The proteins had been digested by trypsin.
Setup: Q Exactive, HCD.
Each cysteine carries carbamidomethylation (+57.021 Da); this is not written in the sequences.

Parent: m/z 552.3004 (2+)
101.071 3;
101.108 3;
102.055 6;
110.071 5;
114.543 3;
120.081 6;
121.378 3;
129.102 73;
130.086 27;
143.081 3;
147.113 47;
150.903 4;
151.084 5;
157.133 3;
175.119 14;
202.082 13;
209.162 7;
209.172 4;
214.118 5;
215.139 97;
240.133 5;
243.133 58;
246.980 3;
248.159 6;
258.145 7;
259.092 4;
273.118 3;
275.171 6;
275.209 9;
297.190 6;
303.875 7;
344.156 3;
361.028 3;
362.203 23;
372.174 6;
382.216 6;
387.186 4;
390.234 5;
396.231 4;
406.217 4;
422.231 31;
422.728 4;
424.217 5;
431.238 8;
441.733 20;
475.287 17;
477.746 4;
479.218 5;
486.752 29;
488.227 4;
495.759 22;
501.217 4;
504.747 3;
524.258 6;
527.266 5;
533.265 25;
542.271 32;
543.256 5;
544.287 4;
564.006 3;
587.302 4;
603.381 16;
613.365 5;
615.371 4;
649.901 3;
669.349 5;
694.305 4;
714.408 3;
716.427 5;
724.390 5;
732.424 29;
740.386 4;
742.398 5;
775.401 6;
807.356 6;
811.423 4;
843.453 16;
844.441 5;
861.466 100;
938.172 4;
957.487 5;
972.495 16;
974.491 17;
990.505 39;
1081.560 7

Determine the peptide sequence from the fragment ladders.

With m/z 552.3004 and charge 2+, the precursor has a neutral mass of 1102.586 Da.

y ions: C-terminus first, starting mass water plus a proton (19.018):
y1 147.113: +128.095 = K
y2 275.171: +128.058 = Q
y3 362.203: +87.032 = S
y4 475.287: +113.084 = L/I
y5 603.381: +128.094 = K
y6 732.424: +129.043 = E
y7 861.466: +129.042 = E
y8 990.505: +129.039 = E
MH+ minus the last y ion: 113.09 = L/I

b-ion ladder, read starting at the N-terminus, from a single proton (1.007):
b2 243.133: +242.126 = tentatively E + L/I, or K + N, order unknown
b3 372.174: +129.041 = E
b4 501.217: +129.043 = E
b6 742.398: +241.181 = tentatively K + L/I, order unknown
b8 957.487: +215.089 = tentatively N + T, or Q + S, order unknown
Spacing between the final b ion and MH+ minus water: 128.10 = K

With a calculated mass of 1102.587 Da, LEEEKLSQK is the matched peptide. Caveat: nothing in these steps tells L from I.

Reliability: high, 99%
Marked peaks: 147.113 y1+ | 275.171 y2+ | 362.203 y3+ | 475.287 y4+ | 603.381 y5+ | 732.424 y6+ | 861.466 y7+ | 431.238 y7++ | 990.505 y8+ | 495.759 y8++ | 243.133 b2+ | 372.174 b3+ | 501.217 b4+ | 742.398 b6+ | 957.487 b8+ | 129.102 y1-H2O+ | 130.086 y1-NH3+ | 258.145 y2-NH3+ | 714.408 y6-H2O+ | 843.453 y7-H2O+ | 844.441 y7-NH3+ | 422.231 y7-H2O++ | 422.728 y7-NH3++ | 972.495 y8-H2O+ | 486.752 y8-H2O++ | 724.390 b6-H2O+ | 811.423 b7-H2O+ | 406.217 b7-H2O++ | 215.139 a2+ | 259.092 int(EE) | 387.186 int(EEK) | 101.071 Imm-Q | 101.108 Imm-K | 102.055 Imm-E